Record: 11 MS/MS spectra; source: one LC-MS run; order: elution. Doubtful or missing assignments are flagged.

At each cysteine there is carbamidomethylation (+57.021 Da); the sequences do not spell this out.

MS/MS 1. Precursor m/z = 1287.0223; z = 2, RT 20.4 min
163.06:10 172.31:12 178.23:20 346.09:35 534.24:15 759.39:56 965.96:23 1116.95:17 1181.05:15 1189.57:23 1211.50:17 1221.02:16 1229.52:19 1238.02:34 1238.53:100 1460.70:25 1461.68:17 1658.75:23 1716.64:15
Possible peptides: {"DDDAETGLT[Phospho]DGEEKEEPKEEEK": "70%", "DDDAET[Phospho]GLTDGEEKEEPKEEEK": "20%"}
Positional isomers that this scan does not fully resolve.
Neutral mass: 2572.030 Da
Identified fragments for the leading candidate: 346.09 -> b3 | 534.24 -> y4 | 759.39 -> y6 | 1221.02 -> y21-NH3(2+) | 1229.52 -> y21(2+) | 1238.02 -> precursor-H3PO4(2+) | 1460.70 -> y12 | 1658.75 -> y14-H3PO4

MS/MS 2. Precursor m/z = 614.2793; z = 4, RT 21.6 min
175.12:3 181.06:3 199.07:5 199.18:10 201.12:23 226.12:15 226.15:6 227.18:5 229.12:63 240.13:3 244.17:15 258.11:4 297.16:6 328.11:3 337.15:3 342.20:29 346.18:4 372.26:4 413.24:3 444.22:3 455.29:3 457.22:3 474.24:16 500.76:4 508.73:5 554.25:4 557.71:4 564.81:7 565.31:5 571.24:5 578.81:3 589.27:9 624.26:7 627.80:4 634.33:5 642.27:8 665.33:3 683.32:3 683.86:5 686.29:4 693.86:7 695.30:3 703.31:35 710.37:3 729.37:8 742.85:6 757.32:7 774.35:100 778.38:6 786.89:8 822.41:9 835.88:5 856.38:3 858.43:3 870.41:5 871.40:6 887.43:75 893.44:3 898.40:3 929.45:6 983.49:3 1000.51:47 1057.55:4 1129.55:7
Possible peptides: {"ESEPQAAADATEVKES[Phospho]TEEKPK": "65%", "ESEPQAAADATEVKEST[Phospho]EEKPK": "30%"}
Positional isomers that this scan does not fully resolve.
Neutral mass: 2453.088 Da
Identified fragments for the leading candidate: 199.07 -> b2-H2O | 226.15 -> y2-H2O | 244.17 -> y2 | 328.11 -> b3-H2O | 372.26 -> y3 | 571.24 -> b5 | 624.26 -> b6-H2O | 627.80 -> y10(2+) | 642.27 -> b6 | 683.32 -> y11-H2O(2+) | 693.86 -> y12-H3PO4(2+) | 695.30 -> b7-H2O | 729.37 -> y13-H3PO4(2+) | 742.85 -> y12(2+) | 786.89 -> y14-H3PO4(2+) | 822.41 -> y15-H3PO4(2+) | 835.88 -> y14(2+) | 871.40 -> y15(2+) | 893.44 -> y17-H3PO4(2+) | 898.40 -> y7 | 929.45 -> y8-H3PO4 | 1057.55 -> y9-H3PO4

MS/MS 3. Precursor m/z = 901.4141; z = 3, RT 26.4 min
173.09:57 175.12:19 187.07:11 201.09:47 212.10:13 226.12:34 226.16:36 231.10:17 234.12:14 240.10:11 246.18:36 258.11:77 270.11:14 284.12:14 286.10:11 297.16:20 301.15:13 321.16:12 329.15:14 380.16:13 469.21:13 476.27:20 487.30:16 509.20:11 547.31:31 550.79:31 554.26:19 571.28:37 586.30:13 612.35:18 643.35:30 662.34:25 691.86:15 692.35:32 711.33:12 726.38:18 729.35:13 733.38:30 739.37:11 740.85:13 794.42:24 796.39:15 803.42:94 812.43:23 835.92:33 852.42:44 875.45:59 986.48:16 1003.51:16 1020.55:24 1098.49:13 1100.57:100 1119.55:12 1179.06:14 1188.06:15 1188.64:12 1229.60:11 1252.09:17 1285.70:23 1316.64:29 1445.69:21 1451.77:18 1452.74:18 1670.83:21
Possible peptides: {"AEGAGTEEEGTPKESEPQAAADATEVK": "99%"}
PTMs: none | Bond coverage: 15 of 26 | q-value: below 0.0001 | Neutral mass: 2701.220 Da | Residues the ladder does not order: A1-E2, G5-T11, P12-K13, T24-E25, V26-K27
Identified fragments: 173.09 -> a2 | 187.07 -> int(EG) | 201.09 -> b2 | 226.12 -> int(PQ) | 226.16 -> int(PK) | 231.10 -> int(TE) | 240.10 -> b3-H2O | 246.18 -> y2 | 258.11 -> b3 | 297.16 -> int(PQA) | 301.15 -> a4 | 329.15 -> b4 | 469.21 -> b6-H2O | 476.27 -> y4 | 547.31 -> y5 | 550.79 -> y11(2+) | 554.26 -> int(PQAAAD) | 571.28 -> int(PKESE) | 662.34 -> y6 | 733.38 -> y7 | 835.92 -> y16(2+) | 875.45 -> y9 | 986.48 -> y10-NH3 | 1003.51 -> y10 | 1100.57 -> y11 | 1179.06 -> y23-NH3(2+) | 1229.60 -> y12 | 1316.64 -> y13 | 1445.69 -> y14 | 1670.83 -> y16

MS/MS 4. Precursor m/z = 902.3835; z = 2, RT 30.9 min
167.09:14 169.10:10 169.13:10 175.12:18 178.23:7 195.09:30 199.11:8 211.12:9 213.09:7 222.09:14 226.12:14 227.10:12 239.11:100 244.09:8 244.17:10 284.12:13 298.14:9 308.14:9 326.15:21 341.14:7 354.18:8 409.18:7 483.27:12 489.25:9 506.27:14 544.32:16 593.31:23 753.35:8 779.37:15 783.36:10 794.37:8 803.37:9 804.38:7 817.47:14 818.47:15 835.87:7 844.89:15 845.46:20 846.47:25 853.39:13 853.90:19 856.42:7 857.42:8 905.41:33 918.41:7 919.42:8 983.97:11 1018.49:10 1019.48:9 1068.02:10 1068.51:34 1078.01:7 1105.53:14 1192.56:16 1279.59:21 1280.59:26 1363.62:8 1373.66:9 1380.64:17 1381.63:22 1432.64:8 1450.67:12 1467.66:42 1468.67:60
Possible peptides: {"THSTSSSIGS[Phospho]GESPFSR": "98%"}
PTMs: phosphorylation on S10 | Bond coverage: 6 of 16 | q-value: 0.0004 | Neutral mass: 1802.752 Da | Residues the ladder does not order: T1-H2, T4-S10, G11-E12, P14-S16
Identified fragments: 175.12 -> y1 | 211.12 -> a2 | 239.11 -> b2 | 308.14 -> b3-H2O | 326.15 -> b3 | 409.18 -> b4-H2O | 489.25 -> y4-NH3 | 506.27 -> y4 | 593.31 -> y5 | 779.37 -> y7 | 783.36 -> b8-H2O | 853.39 -> precursor-H3PO4(2+) | 905.41 -> y9-H3PO4 | 1018.49 -> y10-H3PO4 | 1105.53 -> y11-H3PO4 | 1192.56 -> y12-H3PO4 | 1279.59 -> y13-H3PO4 | 1280.59 -> y13-H3PO4 iso1 | 1380.64 -> y14-H3PO4 | 1381.63 -> y14-H3PO4 iso1 | 1467.66 -> y15-H3PO4 | 1468.67 -> y15-H3PO4 iso1

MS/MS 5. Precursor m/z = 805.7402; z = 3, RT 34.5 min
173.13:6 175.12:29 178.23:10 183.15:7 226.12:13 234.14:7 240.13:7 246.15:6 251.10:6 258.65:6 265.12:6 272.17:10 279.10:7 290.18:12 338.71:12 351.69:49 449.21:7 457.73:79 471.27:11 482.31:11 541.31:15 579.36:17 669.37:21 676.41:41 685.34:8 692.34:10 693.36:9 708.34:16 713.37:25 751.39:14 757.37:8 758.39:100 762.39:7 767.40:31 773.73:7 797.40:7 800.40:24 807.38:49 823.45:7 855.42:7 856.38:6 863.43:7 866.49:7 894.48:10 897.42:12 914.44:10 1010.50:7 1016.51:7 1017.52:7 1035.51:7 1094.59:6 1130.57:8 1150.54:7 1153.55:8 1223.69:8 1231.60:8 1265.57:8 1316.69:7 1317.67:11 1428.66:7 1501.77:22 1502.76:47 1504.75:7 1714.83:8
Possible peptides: {"YDLSGRPLNIKEDPDGENARR": "90%"}
PTMs: none | Bond coverage: 8 of 20 | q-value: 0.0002 | Neutral mass: 2414.199 Da | Residues the ladder does not order: Y1-D2, L3-R6, P7-L8, I10-D13, P14-D15, G16-E17, N18-R20
Identified fragments: 175.12 -> y1 | 251.10 -> a2 | 258.65 -> y4(2+) | 279.10 -> b2 | 351.69 -> y6(2+) | 449.21 -> y8-NH3(2+) | 457.73 -> y8(2+) | 685.34 -> y6-NH3 | 692.34 -> b6 | 751.39 -> b13(2+) | 757.37 -> y13(2+) | 897.42 -> y8-NH3 | 914.44 -> y8 | 1016.51 -> b9 | 1017.52 -> b9 iso1 | 1501.77 -> b13

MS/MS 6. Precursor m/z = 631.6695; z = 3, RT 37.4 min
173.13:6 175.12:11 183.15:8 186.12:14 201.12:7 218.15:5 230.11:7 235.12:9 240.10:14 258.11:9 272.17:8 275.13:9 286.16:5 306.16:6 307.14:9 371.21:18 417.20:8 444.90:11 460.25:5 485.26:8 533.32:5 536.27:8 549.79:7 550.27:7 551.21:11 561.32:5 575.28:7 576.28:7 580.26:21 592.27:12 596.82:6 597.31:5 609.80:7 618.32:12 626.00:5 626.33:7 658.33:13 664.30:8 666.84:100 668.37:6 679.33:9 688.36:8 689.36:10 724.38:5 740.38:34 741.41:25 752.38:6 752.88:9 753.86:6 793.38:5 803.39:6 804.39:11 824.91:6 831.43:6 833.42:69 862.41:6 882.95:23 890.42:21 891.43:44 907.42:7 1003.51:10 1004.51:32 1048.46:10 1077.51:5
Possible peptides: {"KVWFPHELDGQGARPR": "99%"}
PTMs: none | Bond coverage: 10 of 15 | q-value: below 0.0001 | Neutral mass: 1891.987 Da | Residues the ladder does not order: L8-D9, G10-R14
Identified fragments: 175.12 -> y1 | 235.12 -> int(PH) | 272.17 -> y2 | 286.16 -> int(VW) | 371.21 -> y7(2+) | 485.26 -> y9(2+) | 533.32 -> a4 | 549.79 -> y10(2+) | 561.32 -> b4 | 592.27 -> int(PHELD) | 609.80 -> y11-NH3(2+) | 618.32 -> y11(2+) | 626.00 -> precursor-NH3(3+) | 626.33 -> precursor-NH3(3+) iso1 | 658.33 -> y12-NH3(2+) | 666.84 -> y12(2+) | 724.38 -> y7-NH3 | 740.38 -> y13(2+) | 741.41 -> y7 | 824.91 -> y14-NH3(2+) | 833.42 -> y14(2+) | 882.95 -> y15(2+)
Another precursor seems to contribute: HHAAYVNNLNATEEKYHEALAK (4+), giving 218.15 -> y2 | 275.13 -> b2 | 417.20 -> b4 | 580.26 -> b5 | 679.33 -> b6 | 793.38 -> b7 | 831.43 -> y7 | 907.42 -> b8

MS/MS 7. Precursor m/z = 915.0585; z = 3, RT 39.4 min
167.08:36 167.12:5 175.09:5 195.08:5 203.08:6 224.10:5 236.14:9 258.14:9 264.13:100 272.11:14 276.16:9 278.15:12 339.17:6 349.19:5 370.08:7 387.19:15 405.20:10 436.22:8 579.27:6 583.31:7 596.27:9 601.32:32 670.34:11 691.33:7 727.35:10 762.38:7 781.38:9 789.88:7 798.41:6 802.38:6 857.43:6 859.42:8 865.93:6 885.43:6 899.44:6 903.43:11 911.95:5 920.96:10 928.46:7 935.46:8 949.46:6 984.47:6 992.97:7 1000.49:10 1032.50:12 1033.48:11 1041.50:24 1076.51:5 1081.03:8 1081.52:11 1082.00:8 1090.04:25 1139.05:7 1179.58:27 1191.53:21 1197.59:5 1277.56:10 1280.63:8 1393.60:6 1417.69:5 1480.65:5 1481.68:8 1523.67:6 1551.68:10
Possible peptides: {"MAS[Phospho]PPPSGPPSAAHTPFHQS[Phospho]PVEEK": "99%"}
PTMs: phosphorylation on S3 and phosphorylation on S20 | Bond coverage: 6 of 24 | Neutral mass: 2742.154 Da | Residues the ladder does not order: M1-A2, P4-T15, P16-S20, P21-V22, E24-K25
Identified fragments: 175.09 -> a2 | 203.08 -> b2 | 258.14 -> y2-H2O | 272.11 -> b3-H3PO4 | 276.16 -> y2 | 339.17 -> int(PPSG) | 370.08 -> b3 | 387.19 -> y3-H2O | 405.20 -> y3 | 583.31 -> y5-H2O | 601.32 -> y5 | 670.34 -> y6-H3PO4 | 920.96 -> y17-H3PO4(2+) | 935.46 -> y8-H3PO4 | 949.46 -> y18-H3PO4(2+) | 992.97 -> y19-H3PO4(2+) | 1041.50 -> y20-H3PO4(2+) | 1090.04 -> y21-H3PO4(2+) | 1179.58 -> y10-H3PO4 | 1277.56 -> y10 | 1280.63 -> y11-H3PO4 | 1417.69 -> y12-H3PO4
Another precursor seems to contribute: LAEQAERYDDMASAMK (2+), giving 278.15 -> y2 | 349.19 -> y3 | 436.22 -> y4 | 798.41 -> b7 | 1076.51 -> b9 | 1191.53 -> b10 | 1393.60 -> b12 | 1480.65 -> b13 | 1551.68 -> b14

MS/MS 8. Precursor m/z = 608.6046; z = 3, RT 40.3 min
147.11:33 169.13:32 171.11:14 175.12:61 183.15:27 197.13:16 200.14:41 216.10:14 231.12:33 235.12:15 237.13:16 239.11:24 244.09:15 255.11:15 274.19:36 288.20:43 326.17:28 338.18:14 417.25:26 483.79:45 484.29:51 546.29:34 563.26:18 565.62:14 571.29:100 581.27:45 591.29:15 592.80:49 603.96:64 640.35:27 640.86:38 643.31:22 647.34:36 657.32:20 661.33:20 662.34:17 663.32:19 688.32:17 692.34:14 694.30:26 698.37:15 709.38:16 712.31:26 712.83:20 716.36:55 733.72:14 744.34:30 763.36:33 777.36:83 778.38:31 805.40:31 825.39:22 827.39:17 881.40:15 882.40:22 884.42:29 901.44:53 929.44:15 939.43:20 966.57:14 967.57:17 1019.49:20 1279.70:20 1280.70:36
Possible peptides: {"NEVHTMLGQS[Phospho]TEEIR": "98%"}
PTMs: phosphorylation on S10 | Bond coverage: 10 of 14 | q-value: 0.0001 | Neutral mass: 1822.792 Da | Residues the ladder does not order: N1-E2, V3-T5, Q9-S10
Identified fragments: 175.12 -> y1 | 216.10 -> a2 | 244.09 -> b2 | 288.20 -> y2 | 338.18 -> int(VHT) | 417.25 -> y3 | 546.29 -> y4 | 563.26 -> b5-H2O | 581.27 -> b5 | 647.34 -> y5 | 692.34 -> y12-H3PO4(2+) | 694.30 -> b6-H2O | 712.31 -> b6 | 716.36 -> y6-H3PO4 | 825.39 -> b7 | 882.40 -> b8 | 901.44 -> y8-H3PO4

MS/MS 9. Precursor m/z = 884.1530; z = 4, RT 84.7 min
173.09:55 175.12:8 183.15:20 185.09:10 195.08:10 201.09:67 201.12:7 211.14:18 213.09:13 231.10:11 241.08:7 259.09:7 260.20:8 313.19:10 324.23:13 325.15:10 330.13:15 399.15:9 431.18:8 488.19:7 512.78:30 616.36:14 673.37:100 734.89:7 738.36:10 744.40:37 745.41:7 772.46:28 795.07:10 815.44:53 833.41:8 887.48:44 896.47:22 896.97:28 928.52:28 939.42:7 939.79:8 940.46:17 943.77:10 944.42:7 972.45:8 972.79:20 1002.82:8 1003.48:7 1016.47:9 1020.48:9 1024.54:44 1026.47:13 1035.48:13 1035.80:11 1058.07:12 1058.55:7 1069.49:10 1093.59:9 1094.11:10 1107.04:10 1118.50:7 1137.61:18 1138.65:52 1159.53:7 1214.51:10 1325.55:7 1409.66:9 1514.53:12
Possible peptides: {"AEETGMSSEDDGLPRS[Phospho]PPEMSLLHDVGPGTTIK": "50%", "AEETGMS[Phospho]SEDDGLPRSPPEMSLLHDVGPGTTIK": "20%", "AEETGMSS[Phospho]EDDGLPRSPPEMSLLHDVGPGTTIK": "20%"}
Positional isomers that this scan does not fully resolve.
Neutral mass: 3532.583 Da
Identified fragments for the leading candidate: 173.09 -> a2 | 201.09 -> b2 | 260.20 -> y2 | 330.13 -> b3 | 431.18 -> b4 | 488.19 -> b5 | 512.78 -> y10(2+) | 616.36 -> y6 | 734.89 -> y14(2+) | 772.46 -> y8 | 887.48 -> y9 | 896.47 -> y17(2+) | 896.97 -> y17(2+) iso1 | 972.45 -> y27(3+) | 972.79 -> y27(3+) iso1 | 1024.54 -> y10

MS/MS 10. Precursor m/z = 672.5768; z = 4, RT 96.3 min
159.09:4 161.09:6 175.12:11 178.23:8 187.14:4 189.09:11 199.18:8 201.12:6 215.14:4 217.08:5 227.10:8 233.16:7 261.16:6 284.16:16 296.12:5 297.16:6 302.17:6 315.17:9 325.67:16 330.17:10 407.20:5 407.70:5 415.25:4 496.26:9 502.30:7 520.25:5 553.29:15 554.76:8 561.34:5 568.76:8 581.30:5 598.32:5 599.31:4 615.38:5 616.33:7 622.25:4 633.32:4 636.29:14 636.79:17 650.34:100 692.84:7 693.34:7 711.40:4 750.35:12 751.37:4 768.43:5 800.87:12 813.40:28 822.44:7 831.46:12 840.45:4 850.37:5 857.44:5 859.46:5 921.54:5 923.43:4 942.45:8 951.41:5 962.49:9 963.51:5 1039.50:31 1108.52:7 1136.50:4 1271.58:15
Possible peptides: {"STLINSLFLTDLYS[Phospho]PEYPGPSHR": "99%"}
PTMs: phosphorylation on S14 | Bond coverage: 11 of 22 | Neutral mass: 2686.278 Da | Residues the ladder does not order: S1-T2, N5-S6, L7-S14, P20-H22
Identified fragments: 161.09 -> a2 | 175.12 -> y1 | 187.14 -> int(TL-CO) | 189.09 -> b2 | 201.12 -> int(SL) | 215.14 -> int(TL) | 217.08 -> int(TD) | 227.10 -> int(PE) | 233.16 -> int(LF-CO) | 261.16 -> int(LF) | 284.16 -> b3-H2O | 297.16 -> int(INS-H2O) | 302.17 -> b3 | 315.17 -> int(INS) | 325.67 -> y6(2+) | 330.17 -> int(LTD) | 407.20 -> y7(2+) | 407.70 -> y7(2+) iso1 | 415.25 -> b4 | 496.26 -> y4 | 520.25 -> y9(2+) | 553.29 -> y5 | 554.76 -> y10-H3PO4(2+) | 598.32 -> b6-H2O | 599.31 -> b6-NH3 | 616.33 -> b6 | 633.32 -> y6-NH3 | 636.29 -> y11-H3PO4(2+) | 636.79 -> y11-H3PO4(2+) iso1 | 650.34 -> y6 | 692.84 -> y12-H3PO4(2+) | 693.34 -> y12-H3PO4(2+) iso1 | 711.40 -> b7-H2O | 750.35 -> y13-H3PO4(2+) | 800.87 -> y14-H3PO4(2+) | 813.40 -> y7 | 859.46 -> b8-NH3 | 942.45 -> y8 | 1039.50 -> y9 | 1108.52 -> y10-H3PO4 | 1271.58 -> y11-H3PO4

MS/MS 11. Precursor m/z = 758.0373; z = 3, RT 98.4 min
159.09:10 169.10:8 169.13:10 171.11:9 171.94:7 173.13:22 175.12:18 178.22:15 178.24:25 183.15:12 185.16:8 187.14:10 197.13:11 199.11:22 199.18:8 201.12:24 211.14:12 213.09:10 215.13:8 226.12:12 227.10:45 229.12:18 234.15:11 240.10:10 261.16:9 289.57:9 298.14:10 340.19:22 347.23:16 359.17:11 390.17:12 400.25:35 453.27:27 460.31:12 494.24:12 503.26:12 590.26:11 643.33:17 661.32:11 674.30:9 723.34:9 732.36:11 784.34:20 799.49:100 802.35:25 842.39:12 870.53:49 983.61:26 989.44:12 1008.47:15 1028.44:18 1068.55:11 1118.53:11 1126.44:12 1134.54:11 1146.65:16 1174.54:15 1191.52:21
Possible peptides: {"T[Phospho]WTLCGTPEYLAPEIILSK": "55%", "TWTLCGT[Phospho]PEYLAPEIILSK": "25%", "TWT[Phospho]LCGTPEYLAPEIILSK": "10%"}
Positional isomers that this scan does not fully resolve.
Neutral mass: 2271.090 Da
Identified fragments for the leading candidate: 159.09 -> imm. W | 234.15 -> y2 | 298.14 -> int(APE) | 340.19 -> int(PEI) | 347.23 -> y3 | 390.17 -> int(PEY) | 400.25 -> y7(2+) | 453.27 -> int(PEII) | 460.31 -> y4 | 799.49 -> y7 | 802.35 -> b7-H3PO4 | 870.53 -> y8 | 983.61 -> y9 | 1191.52 -> b10-H3PO4

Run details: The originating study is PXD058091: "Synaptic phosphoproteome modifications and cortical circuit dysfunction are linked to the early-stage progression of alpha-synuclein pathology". Sample from Mus musculus. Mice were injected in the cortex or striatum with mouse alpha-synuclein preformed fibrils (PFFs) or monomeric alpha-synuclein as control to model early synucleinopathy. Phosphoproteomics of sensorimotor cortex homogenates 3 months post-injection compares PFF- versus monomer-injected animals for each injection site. Sample details: strain: C57; material: sensorimotor cortex homogenate; treatment: alpha-synuclein preformed fibrils; time: 3 months post-injection; extract: phosphopeptide enrichment (PolyMAC). Proteins were subjected to digestion with trypsin. Peptides were fragmented with HCD and the spectra were recorded on Orbitrap Fusion Lumos.